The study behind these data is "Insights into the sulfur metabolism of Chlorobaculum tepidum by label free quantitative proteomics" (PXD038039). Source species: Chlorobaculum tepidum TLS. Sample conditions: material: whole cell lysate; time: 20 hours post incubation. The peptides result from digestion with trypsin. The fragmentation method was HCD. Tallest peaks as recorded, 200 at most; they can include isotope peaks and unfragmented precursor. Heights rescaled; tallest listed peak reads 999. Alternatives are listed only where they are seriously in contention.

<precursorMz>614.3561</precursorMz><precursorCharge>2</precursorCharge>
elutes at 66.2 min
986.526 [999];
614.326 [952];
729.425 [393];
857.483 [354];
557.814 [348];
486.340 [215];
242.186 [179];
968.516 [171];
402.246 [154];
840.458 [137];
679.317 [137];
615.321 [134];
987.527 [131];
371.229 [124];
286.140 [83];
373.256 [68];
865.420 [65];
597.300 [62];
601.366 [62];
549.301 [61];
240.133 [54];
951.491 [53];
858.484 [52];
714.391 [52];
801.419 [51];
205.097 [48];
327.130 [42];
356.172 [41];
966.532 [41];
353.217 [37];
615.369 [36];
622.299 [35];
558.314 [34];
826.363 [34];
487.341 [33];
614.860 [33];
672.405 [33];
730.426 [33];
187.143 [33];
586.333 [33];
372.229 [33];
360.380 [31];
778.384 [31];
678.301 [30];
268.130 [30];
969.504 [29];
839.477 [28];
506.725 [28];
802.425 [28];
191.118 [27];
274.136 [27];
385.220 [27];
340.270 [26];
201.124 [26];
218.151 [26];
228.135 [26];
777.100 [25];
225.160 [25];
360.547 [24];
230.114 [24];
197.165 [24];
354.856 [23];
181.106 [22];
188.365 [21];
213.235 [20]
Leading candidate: LKEQGADIVVR
Reliability: confident
Also possible: none found
PTMs: none | Calculated mass: 1226.6983 Da | Mass error: -0.5 ppm | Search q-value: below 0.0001 | Taxon: Chlorobaculum tepidum | Precursor neutral mass: 1226.698 Da | Residues the ladder does not order: V9-R11
Peaks accounted for: b2-NH3 = 225.160, b2 = 242.186, b3-H2O = 353.217, b3 = 371.229, b3 13C = 372.229, y3 = 373.256, y4 = 486.340, y4 13C = 487.341, y10-NH3 2+ = 549.301, y10 2+ = 557.814, y10 2+ 13C = 558.314, y5 = 601.366, y6 = 672.405, y7 = 729.425, y7 13C = 730.426, y8-H2O = 839.477, y8-NH3 = 840.458, y8 = 857.483, y8 13C = 858.484, y9-H2O = 968.516, y9-NH3 = 969.504, y9 = 986.526, y9 13C = 987.527